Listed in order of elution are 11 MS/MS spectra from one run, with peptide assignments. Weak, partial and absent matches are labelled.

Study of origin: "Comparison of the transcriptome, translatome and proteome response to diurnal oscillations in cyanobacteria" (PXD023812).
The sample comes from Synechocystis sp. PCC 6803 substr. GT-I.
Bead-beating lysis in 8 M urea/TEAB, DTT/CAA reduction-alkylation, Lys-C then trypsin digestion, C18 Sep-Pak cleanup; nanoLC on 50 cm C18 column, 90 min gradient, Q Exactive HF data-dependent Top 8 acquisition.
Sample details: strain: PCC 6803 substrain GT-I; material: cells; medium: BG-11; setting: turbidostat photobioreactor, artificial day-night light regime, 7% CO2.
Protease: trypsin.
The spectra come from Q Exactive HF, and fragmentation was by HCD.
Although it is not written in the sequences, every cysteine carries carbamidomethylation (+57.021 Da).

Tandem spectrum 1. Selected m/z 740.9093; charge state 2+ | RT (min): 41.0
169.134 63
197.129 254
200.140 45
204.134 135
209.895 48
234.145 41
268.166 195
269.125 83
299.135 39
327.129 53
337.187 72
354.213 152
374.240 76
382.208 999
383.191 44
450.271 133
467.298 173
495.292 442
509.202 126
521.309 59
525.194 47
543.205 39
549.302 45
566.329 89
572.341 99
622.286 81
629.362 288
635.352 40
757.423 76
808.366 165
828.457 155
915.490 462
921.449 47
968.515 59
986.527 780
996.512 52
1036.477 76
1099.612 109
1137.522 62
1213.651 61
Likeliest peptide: [+26.0157]-LGANIASAQGPTGLGK
Match probability: 90%
Taxon: Synechocystis sp.
Peak identities:
* 204.134 = y2
* 374.240 = y4
* 572.341 = y6
* 629.362 = y7
* 757.423 = y8
* 828.457 = y9
* 915.490 = y10
* 986.527 = y11
* 1099.612 = y12
* 1213.651 = y13
* 197.129 = b2
* 268.166 = b3
* 382.208 = b4
* 495.292 = b5
* 566.329 = b6
* 968.515 = y11-18
* 549.302 = b6-17
* 635.352 = b7-18
* 169.134 = a2
* 354.213 = a4
* 467.298 = a5

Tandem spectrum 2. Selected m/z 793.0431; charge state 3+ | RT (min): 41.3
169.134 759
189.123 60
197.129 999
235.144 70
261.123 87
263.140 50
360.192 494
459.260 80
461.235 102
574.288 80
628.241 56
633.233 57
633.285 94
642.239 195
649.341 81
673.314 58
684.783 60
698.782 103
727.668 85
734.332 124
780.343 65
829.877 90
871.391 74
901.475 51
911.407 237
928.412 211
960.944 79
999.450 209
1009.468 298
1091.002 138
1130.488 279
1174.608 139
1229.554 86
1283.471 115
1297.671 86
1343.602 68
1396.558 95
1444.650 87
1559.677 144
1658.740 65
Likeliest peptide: PVYPVYVDTNVMAGHTGDANEK
Match probability: 99%
Taxon: Synechocystis sp. | Termini: one end was not made by the enzyme
Peak identities:
* 461.235 = y4
* 633.285 = y6
* 734.332 = y7
* 871.391 = y8
* 928.412 = y9
* 999.450 = y10
* 1130.488 = y11
* 1229.554 = y12
* 1343.602 = y13
* 1444.650 = y14
* 1559.677 = y15
* 780.343 = y15^2
* 1658.740 = y16
* 829.877 = y16^2
* 911.407 = y17^2
* 960.944 = y18^2
* 1009.468 = y19^2
* 673.314 = y19^3
* 1091.002 = y20^2
* 727.668 = y20^3
* 197.129 = b2
* 360.192 = b3
* 169.134 = a2
* 235.144 = int VY-28
* 261.123 = int YP
* 263.140 = int VY
* 459.260 = int VYPV
* 574.288 = int PVYVD

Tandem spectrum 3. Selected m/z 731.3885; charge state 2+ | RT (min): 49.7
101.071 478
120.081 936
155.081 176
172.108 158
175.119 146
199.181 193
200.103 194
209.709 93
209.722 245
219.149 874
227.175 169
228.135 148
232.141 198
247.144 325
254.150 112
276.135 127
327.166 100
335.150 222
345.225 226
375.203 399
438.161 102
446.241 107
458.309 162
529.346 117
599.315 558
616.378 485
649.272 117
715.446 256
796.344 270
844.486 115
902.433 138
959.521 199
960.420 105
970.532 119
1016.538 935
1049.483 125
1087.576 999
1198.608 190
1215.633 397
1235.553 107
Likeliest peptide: FVQAGS[+27.9949]EVSALLGR
Match probability: 90%
Taxon: Synechocystis sp.
Peak identities:
* 175.119 = y1
* 232.141 = y2
* 345.225 = y3
* 458.309 = y4
* 529.346 = y5
* 616.378 = y6
* 715.446 = y7
* 844.486 = y8
* 959.521 = y9
* 1016.538 = y10
* 1087.576 = y11
* 1215.633 = y12
* 247.144 = b2
* 375.203 = b3
* 446.241 = b4
* 1198.608 = y12-17
* 599.315 = y12-18^2
* 219.149 = a2
* 172.108 = int QA-28
* 199.181 = int LL-28
* 200.103 = int QA
* 227.175 = int LL
* 228.135 = int VQ
* 101.071 = immonium Q
* 120.081 = immonium F

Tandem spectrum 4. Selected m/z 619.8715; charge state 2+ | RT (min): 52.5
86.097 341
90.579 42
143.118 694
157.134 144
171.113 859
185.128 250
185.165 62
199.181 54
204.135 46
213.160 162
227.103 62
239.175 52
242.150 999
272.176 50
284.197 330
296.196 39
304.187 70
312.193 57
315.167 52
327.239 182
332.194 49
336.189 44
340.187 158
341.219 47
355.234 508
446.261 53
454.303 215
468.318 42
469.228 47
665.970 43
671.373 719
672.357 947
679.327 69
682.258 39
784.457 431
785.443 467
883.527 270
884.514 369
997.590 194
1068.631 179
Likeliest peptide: AVALVIPELQ[+0.9840]GK
Match probability: 65%
Peak identities:
* 204.135 = y2
* 446.261 = y4
* 672.357 = y6
* 785.443 = y7
* 884.514 = y8
* 997.590 = y9
* 1068.631 = y10
* 171.113 = b2
* 242.150 = b3
* 355.234 = b4
* 454.303 = b5
* 315.167 = y3-18
* 143.118 = a2
* 327.239 = a4
* 157.134 = int AL-28
* 185.128 = int AL
* 185.165 = int LV-28
* 213.160 = int LV
* 227.103 = int PE
* 284.197 = int VAL
* 340.187 = int IPE
* 469.228 = int PELQ[+0.9840]
* 86.097 = immonium L/I

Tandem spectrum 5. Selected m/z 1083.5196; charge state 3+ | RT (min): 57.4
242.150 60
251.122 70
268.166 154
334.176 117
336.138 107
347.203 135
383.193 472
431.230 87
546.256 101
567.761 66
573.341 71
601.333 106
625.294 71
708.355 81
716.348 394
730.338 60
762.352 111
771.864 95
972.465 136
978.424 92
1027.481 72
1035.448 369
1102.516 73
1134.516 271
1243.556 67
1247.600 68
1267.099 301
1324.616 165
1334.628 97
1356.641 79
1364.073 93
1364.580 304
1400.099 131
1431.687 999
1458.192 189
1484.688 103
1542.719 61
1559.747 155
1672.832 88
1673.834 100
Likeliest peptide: GIYPAVDPLDS[+27.9949]TSTMLQPSIVGSEHYDTAR
Match probability: 25%
Could also be: GIYPAVDPLDSTS[+27.9949]TMLQPSIVGSEHYDTAR (25%); GIYPAVDPLDST[+27.9949]STMLQPSIVGSEHYDTAR (15%); GIYPAVDPLDSTST[+27.9949]MLQPSIVGSEHYDTAR (15%)
Taxon: Synechocystis sp.
Peak identities (best match):
* 347.203 = y3
* 625.294 = y5
* 762.352 = y6
* 978.424 = y8
* 1035.448 = y9
* 1134.516 = y10
* 567.761 = y10^2
* 1247.600 = y11
* 1334.628 = y12
* 1431.687 = y13
* 1559.747 = y14
* 1672.832 = y15
* 1267.099 = y23^2
* 1324.616 = y24^2
* 1458.192 = y27^2
* 972.465 = y27^3
* 334.176 = b3
* 431.230 = b4
* 601.333 = b6
* 1542.719 = y14-17
* 771.864 = y14-17^2
* 573.341 = a6
* 242.150 = int LQ
* 268.166 = int PAV
* 383.193 = int PAVD
* 1673.834 = y15+i

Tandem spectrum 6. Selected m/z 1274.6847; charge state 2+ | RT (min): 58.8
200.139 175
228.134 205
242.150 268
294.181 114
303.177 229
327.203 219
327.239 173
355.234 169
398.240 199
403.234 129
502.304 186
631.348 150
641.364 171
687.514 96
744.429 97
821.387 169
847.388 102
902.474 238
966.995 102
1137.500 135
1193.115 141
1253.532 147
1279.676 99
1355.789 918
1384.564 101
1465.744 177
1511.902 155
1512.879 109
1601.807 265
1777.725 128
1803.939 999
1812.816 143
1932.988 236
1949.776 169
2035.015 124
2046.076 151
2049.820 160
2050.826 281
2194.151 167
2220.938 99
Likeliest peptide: VAAIFLEPLQGEGGVRPGDLAYFK with an M+1 precursor
Match probability: 90%
Taxon: Synechocystis sp.
Peak identities:
* 294.181 = y2
* 641.364 = y5
* 1279.676 = y12
* 1465.744 = y14
* 1803.939 = y17
* 902.474 = y17^2
* 1932.988 = y18
* 966.995 = y18^2
* 2046.076 = y19
* 242.150 = b3
* 355.234 = b4
* 502.304 = b5
* 744.429 = b7
* 327.239 = a4
* 403.234 = int AAIF

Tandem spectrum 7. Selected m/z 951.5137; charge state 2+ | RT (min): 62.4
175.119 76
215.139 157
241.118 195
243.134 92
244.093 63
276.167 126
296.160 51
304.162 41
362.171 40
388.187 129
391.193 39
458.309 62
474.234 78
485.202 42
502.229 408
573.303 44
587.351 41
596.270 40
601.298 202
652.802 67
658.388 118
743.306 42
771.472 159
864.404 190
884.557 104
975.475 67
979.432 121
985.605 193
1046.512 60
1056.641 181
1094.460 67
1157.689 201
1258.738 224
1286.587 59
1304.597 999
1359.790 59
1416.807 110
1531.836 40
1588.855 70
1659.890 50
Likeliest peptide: EIAGDGTTTATIIAQ[+0.9840]ALVR
Match probability: 99%
Taxon: Synechocystis sp.
Peak identities:
* 175.119 = y1
* 458.309 = y4
* 587.351 = y5
* 658.388 = y6
* 771.472 = y7
* 884.557 = y8
* 985.605 = y9
* 1056.641 = y10
* 1157.689 = y11
* 1258.738 = y12
* 1359.790 = y13
* 1416.807 = y14
* 1531.836 = y15
* 1588.855 = y16
* 1659.890 = y17
* 243.134 = b2
* 296.160 = b3-18
* 215.139 = a2
* 244.093 = int AGD

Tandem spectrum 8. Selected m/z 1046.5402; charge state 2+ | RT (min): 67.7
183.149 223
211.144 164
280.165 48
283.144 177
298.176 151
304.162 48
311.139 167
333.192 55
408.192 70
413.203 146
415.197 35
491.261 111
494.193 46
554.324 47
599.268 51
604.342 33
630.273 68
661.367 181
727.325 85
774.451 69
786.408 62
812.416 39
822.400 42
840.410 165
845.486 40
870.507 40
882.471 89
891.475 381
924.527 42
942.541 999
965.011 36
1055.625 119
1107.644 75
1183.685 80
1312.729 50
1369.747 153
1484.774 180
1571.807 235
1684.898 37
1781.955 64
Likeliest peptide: YFPLSN[+0.9840]GEQIPALGLGTWK
Match probability: 99%
Taxon: Synechocystis sp.
Peak identities:
* 333.192 = y2
* 491.261 = y4
* 604.342 = y5
* 661.367 = y6
* 774.451 = y7
* 845.486 = y8
* 942.541 = y9
* 1055.625 = y10
* 1183.685 = y11
* 1312.729 = y12
* 1369.747 = y13
* 1484.774 = y14
* 1571.807 = y15
* 786.408 = y15^2
* 1684.898 = y16
* 1781.955 = y17
* 891.475 = y17^2
* 965.011 = y18^2
* 311.139 = b2
* 408.192 = b3
* 924.527 = y9-18
* 882.471 = y17-18^2
* 283.144 = a2
* 183.149 = int PL-28
* 211.144 = int PL
* 280.165 = int PLS-18
* 298.176 = int PLS
* 413.203 = int PLSN[+0.9840]
* 599.268 = int PLSN[+0.9840]GE

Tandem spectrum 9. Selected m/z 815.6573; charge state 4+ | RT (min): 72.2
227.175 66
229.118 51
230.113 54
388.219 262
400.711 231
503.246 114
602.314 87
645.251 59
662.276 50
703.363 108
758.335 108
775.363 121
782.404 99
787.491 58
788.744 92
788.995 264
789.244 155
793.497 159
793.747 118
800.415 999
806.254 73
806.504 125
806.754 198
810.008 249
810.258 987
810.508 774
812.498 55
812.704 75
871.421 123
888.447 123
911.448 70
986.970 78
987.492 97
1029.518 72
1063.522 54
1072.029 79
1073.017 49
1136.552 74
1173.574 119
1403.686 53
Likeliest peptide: ILDDNFGIVEGLMTTVHAMTATQPTVDGPSK with an M+1 precursor
Match probability: 90%
Taxon: Synechocystis sp.
Peak identities:
* 388.219 = y4
* 503.246 = y5
* 602.314 = y6
* 703.363 = y7
* 800.415 = y8
* 400.711 = y8^2
* 1029.518 = y10
* 1403.686 = y14
* 986.970 = y19^2
* 1072.029 = y21^2
* 1136.552 = y22^2
* 227.175 = b2
* 775.363 = b7
* 888.447 = b8
* 1173.574 = b11
* 782.404 = y8-18
* 911.448 = y9-17
* 1063.522 = y21-17^2
* 758.335 = b7-17
* 871.421 = b8-17
* 229.118 = int LD
* 230.113 = int TQ

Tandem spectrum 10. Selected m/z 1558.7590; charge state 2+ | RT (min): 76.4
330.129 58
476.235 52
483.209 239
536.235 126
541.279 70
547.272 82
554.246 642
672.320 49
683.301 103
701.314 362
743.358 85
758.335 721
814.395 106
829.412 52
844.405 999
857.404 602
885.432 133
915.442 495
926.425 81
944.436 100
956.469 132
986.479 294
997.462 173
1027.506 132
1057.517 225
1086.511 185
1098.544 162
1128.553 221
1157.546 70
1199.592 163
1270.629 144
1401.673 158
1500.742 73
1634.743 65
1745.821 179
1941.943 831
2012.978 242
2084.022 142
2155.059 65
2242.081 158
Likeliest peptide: QIEEAFGVSAAAPVGGMVMAAAAAAPAEAAEEK with an M+1 precursor
Match probability: 98%
Taxon: Synechocystis sp.
Peak identities:
* 476.235 = y4
* 547.272 = y5
* 844.405 = y8
* 915.442 = y9
* 986.479 = y10
* 1057.517 = y11
* 1128.553 = y12
* 1199.592 = y13
* 1270.629 = y14
* 1401.673 = y15
* 1500.742 = y16
* 1745.821 = y19
* 1941.943 = y21
* 2012.978 = y22
* 2084.022 = y23
* 2155.059 = y24
* 2242.081 = y25
* 483.209 = b4-17
* 554.246 = b5-17
* 701.314 = b6-17
* 758.335 = b7-17
* 857.404 = b8-17
* 944.436 = b9-17
* 1086.511 = b11-17
* 1157.546 = b12-17
* 330.129 = int EEA
* 541.279 = int PVGGMV

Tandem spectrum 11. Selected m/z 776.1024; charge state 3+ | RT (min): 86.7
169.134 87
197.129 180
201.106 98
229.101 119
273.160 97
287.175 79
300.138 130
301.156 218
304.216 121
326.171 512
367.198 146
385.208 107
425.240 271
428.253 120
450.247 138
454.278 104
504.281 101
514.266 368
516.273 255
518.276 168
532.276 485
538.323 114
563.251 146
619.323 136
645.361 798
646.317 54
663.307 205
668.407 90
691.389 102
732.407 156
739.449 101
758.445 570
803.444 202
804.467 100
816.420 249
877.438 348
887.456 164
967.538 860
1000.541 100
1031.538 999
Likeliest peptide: [+26.0157]-LGSTFLLPVEVIPMALTPVM[+15.9949]R
Match probability: 90%
Taxon: Synechocystis sp.
Peak identities:
* 518.276 = y4
* 619.323 = y5
* 732.407 = y6
* 803.444 = y7
* 1031.538 = y9
* 516.273 = y9^2
* 197.129 = b2
* 385.208 = b4
* 532.276 = b5
* 645.361 = b6
* 758.445 = b7
* 454.278 = y4-64
* 668.407 = y6-64
* 739.449 = y7-64
* 967.538 = y9-64
* 367.198 = b4-18
* 514.266 = b5-18
* 169.134 = a2
* 504.281 = a5
* 201.106 = int PM-28
* 229.101 = int PM
* 300.138 = int PMA
* 326.171 = int PVE
* 425.240 = int PVEV
* 538.323 = int PVEVI